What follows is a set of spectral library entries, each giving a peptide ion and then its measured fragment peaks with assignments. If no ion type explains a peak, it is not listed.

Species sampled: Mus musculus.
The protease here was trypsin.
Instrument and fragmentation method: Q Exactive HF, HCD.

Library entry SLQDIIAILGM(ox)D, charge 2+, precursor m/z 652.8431
173.129 79 a2
183.113 42 b2-H2O
201.123 57 b2
217.082 18 y2-CH4SO
274.102 30 y3-CH4SO
281.080 61 y2
298.212 18 IIA internal
311.170 48 b3-H2O
312.153 13 b3-NH3
318.147 17 LGM(ox) internal
329.182 17 b3
338.102 44 y3
357.177 64 LQD internal
413.238 14 DIIA internal
426.197 100 b4-H2O
444.209 36 b4
451.185 42 y4
539.280 29 b5-H2O
557.292 22 b5
Match confidence: confident, 99%